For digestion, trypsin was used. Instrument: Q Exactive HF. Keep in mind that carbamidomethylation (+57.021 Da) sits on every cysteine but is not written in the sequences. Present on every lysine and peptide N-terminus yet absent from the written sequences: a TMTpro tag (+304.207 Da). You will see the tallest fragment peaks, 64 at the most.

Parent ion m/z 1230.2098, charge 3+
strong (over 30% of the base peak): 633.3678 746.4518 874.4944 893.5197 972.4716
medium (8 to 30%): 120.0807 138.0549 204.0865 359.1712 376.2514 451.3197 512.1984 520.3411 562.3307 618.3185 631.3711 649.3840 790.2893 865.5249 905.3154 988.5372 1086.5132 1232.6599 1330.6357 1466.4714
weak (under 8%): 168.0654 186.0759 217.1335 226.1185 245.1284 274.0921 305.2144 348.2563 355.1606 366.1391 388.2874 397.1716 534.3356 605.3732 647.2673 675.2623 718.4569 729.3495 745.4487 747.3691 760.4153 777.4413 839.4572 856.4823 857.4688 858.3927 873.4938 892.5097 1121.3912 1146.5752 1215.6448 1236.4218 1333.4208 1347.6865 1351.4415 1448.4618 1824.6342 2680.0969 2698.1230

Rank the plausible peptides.
AWALFPPSDDYDDTDDDDPFNPQES[+79.9663]K
Match probability: 99%

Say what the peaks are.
[(120.0807, "immonium F"), (217.1335, "FP-CO internal"), (226.1185, "PQ internal"), (245.1284, "FP internal"), (305.2144, "cleaved tag"), (348.2563, "a1"), (355.1606, "PQE internal"), (359.1712, "PFN internal"), (376.2514, "b1"), (397.1716, "PPSD internal"), (451.3197, "y1"), (512.1984, "PPSDD internal"), (520.3411, "y2-H3PO4"), (534.3356, "a2"), (562.3307, "b2"), (605.3732, "a3"), (618.3185, "y2"), (633.3678, "b3"), (649.3840, "y3-H3PO4"), (675.2623, "PPSDDY internal"), (718.4569, "a4"), (729.3495, "y3-H2O"), (746.4518, "b4"), (777.4413, "y4-H3PO4"), (858.3927, "y4-NH3"), (865.5249, "a5"), (874.4944, "y5-H3PO4"), (893.5197, "b5"), (972.4716, "y5"), (988.5372, "y6-H3PO4"), (1086.5132, "y6"), (1232.6599, "y8-H3PO4"), (1330.6357, "y8"), (1347.6865, "y9-H3PO4"), (2698.1230, "y21-H3PO4")]

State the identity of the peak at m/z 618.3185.
The signal at m/z 618.3185 is annotated y2: the last 2 residues (SK), charge 1+.